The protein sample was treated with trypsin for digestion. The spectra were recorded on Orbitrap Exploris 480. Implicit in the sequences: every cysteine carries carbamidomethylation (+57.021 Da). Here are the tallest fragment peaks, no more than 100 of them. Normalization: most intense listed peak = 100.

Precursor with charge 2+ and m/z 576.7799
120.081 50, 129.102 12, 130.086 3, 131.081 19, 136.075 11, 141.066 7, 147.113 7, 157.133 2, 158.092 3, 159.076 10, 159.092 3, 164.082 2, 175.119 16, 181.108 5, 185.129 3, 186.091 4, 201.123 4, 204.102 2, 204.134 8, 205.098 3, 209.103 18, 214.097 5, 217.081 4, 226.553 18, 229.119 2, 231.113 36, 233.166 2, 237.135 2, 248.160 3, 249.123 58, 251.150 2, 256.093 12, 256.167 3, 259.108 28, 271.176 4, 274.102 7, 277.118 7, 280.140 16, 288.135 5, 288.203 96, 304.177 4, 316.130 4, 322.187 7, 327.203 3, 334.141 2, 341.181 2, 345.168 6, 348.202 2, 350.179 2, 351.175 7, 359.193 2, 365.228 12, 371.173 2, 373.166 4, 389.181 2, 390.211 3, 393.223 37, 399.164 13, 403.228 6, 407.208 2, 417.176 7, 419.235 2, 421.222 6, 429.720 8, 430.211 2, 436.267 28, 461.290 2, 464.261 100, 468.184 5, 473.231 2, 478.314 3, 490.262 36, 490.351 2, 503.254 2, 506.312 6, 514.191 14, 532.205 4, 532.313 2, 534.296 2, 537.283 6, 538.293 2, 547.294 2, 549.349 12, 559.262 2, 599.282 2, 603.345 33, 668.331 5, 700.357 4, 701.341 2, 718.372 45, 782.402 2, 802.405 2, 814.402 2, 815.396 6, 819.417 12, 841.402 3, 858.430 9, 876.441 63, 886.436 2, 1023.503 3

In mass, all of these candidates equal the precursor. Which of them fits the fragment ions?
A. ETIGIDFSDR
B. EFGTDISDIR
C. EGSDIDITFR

B, sequence EFGTDISDIR.

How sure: confident, 99%
Fragment matches:
m/z 175.119: y1
m/z 288.203: y2
m/z 403.228: y3
m/z 490.262: y4
m/z 603.345: y5
m/z 718.372: y6
m/z 819.417: y7
m/z 876.441: y8
m/z 1023.503: y9
m/z 277.118: b2
m/z 334.141: b3
m/z 158.092: y1-NH3
m/z 271.176: y2-NH3
m/z 473.231: y4-NH3
m/z 700.357: y6-H2O
m/z 701.341: y6-NH3
m/z 351.175: y6-NH3++
m/z 858.430: y8-H2O
m/z 429.720: y8-H2O++
m/z 430.211: y8-NH3++
m/z 503.254: y9-H2O++
m/z 259.108: b2-H2O
m/z 316.130: b3-H2O
m/z 417.176: b4-H2O
m/z 532.205: b5-H2O
m/z 249.123: a2
m/z 131.081: internal-GT-CO
m/z 141.066: internal-GT-H2O
m/z 159.076: internal-GT
m/z 201.123: internal-IS
m/z 205.098: internal-FG
m/z 217.081: internal-TD
m/z 229.119: internal-DI
m/z 256.093: internal-GTD-H2O
m/z 274.102: internal-GTD
m/z 120.081: imm F
Likely interfering peptide: MPVHVNYAFMTSTTK (3+, m/z 576.28): y1 147.113, y2 248.160, y6 668.331, y7 815.396, b7 841.402, y8 886.436